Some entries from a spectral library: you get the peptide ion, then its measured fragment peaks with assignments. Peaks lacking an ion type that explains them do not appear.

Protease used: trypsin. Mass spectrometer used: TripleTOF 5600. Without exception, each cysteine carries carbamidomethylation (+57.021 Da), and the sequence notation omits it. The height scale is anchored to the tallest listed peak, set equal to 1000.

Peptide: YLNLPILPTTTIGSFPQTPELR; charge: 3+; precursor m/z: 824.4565
{120.082, 66} (imm. F)
{136.076, 36} (imm. Y)
{175.120, 32} (y1)
{183.149, 26} (int(LP-28))
{211.145, 23} (int(LP))
{228.137, 32} (int(LN))
{249.160, 55} (a2)
{277.159, 64} (b2)
{288.205, 72} (y2)
{324.232, 45} (int(LPI))
{391.198, 223} (b3)
{401.206, 26} (int(PTTT))
{494.272, 26} (y8^2)
{496.278, 34} (y4-18)
{497.272, 38} (y4-17)
{504.280, 206} (b4)
{514.297, 125} (y4)
{601.332, 32} (b5)
{615.347, 95} (y5)
{697.397, 36} (b6-17)
{714.415, 101} (b6)
{743.411, 57} (y6)
{810.474, 49} (b7-17)
{818.458, 34} (prec-18^3)
{827.500, 243} (b7)
{840.458, 1000} (y7)
{987.530, 93} (y8)
{1025.616, 23} (b9)
{1074.572, 130} (y9)
{1113.588, 46} (y10-18)
{1131.578, 429} (y10)
{1209.677, 34} (b11-18)
{1227.718, 29} (b11)
{1244.659, 73} (y11)
{1322.760, 33} (b12-18)
{1340.796, 37} (b12)
{1345.685, 25} (y12)
{1397.809, 28} (b13)
{1466.815, 55} (b14-18)
{1467.794, 42} (b14-17)
{1613.887, 68} (b15-18)
{1631.914, 23} (b15)
{1644.856, 68} (y15)
{1950.060, 35} (y18-18)
{1968.089, 71} (y18)
ID confidence: 99%